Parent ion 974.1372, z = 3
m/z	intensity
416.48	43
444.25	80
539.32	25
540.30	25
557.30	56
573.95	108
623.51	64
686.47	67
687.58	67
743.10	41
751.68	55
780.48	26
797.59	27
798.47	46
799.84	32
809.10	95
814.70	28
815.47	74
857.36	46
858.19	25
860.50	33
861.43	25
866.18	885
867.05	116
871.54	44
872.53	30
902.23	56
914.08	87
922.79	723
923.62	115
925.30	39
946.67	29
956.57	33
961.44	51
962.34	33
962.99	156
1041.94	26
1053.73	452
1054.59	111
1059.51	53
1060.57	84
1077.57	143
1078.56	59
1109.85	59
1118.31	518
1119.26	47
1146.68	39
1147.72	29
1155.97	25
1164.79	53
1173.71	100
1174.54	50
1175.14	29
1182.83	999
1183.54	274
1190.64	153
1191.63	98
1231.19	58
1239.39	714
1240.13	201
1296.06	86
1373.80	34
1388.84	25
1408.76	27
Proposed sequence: DTNLLEEYVLNDQGAVFQGSSDHIGAK
Probability correct: 0.99
Formula: C126H194N34O46
Monoisotopic mass: 2919.3886 Da
Intensity explained: 74%
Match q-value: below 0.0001
Matched peaks: [(444.25, "b(4)"), (557.30, "b(5)"), (573.95, "y(11)^2"), (686.47, "b(6)"), (751.68, "y(15)^2"), (798.47, "b(7)-NH3"), (809.10, "y(16)^2"), (815.47, "b(7)"), (866.18, "y(17)^2"), (871.54, "y(9)"), (872.53, "y(9)+i"), (922.79, "y(18)^2"), (962.99, "y(19)-H2O^2"), (1053.73, "y(20)^2"), (1059.51, "b(9)-H2O"), (1060.57, "b(9)-NH3"), (1077.57, "b(9)"), (1078.56, "b(9)+i"), (1118.31, "y(21)^2"), (1146.68, "y(11)"), (1147.72, "y(11)+i"), (1173.71, "y(22)-H2O^2 or b(10)-NH3"), (1182.83, "y(22)^2"), (1190.64, "b(10)"), (1191.63, "b(10)+i"), (1239.39, "y(23)^2"), (1296.06, "y(24)^2"), (1373.80, "y(14)")]

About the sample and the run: Sample organism: Magallana gigas. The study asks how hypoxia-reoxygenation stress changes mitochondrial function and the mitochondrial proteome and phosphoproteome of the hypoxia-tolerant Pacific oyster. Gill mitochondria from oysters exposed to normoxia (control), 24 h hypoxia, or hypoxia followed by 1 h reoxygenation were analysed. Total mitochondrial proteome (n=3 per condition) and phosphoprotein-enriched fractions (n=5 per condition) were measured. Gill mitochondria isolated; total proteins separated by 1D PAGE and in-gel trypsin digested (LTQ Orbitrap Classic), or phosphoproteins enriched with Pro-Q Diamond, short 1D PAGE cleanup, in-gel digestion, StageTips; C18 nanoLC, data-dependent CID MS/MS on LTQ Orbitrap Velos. Recorded for this sample: material: gill mitochondria; extract: phosphoprotein-enriched mitochondrial proteins. The digesting enzyme was trypsin. Fragment tolerance: 0.5 m/z.